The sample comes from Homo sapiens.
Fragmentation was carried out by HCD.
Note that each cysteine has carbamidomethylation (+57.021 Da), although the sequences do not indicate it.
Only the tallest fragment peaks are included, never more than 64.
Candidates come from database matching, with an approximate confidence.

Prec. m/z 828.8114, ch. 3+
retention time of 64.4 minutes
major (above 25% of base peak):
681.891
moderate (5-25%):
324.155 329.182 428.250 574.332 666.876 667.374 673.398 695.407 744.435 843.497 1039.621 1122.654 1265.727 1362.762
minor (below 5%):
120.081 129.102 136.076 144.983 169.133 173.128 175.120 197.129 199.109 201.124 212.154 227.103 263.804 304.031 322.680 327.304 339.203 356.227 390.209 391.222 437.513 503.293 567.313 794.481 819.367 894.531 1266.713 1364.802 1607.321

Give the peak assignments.
y1 +R = 175.12; y4 +GAS = 390.21; y5 +L = 503.29; y6 +A = 574.33; y7 +V = 673.40; y8 +A = 744.44; y9 +V = 843.50; y11 +PV = 1039.62; y13 +PE = 1265.73; y14 +P = 1362.76; y14^2 = 681.89; b2 +SL = 201.12; b3 +Q = 329.18; b4 +V = 428.25; b8 = 894.53; b10 +VE = 1122.65; a2 = 173.13; internal-PV-28 = 169.13; internal-PV = 197.13; internal-EP-28 = 199.11; internal-EP = 227.10; internal-EPP = 324.16; internal-PLQ = 339.20; internal-QVK = 356.23; internal-PLQVE = 567.31

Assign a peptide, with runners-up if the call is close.
SLQVKPLQVEPPEPVVAVALGASR
Confidence: 99%
Other possibilities: none

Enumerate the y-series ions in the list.
y1, y4, y5, y6, y7, y8, y9, y11, y13 and y14.

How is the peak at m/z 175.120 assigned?
For m/z 175.120, the assignment is y1: the last residue (R), charge 1+.

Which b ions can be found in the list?
b2, b3, b4, b8 and b10.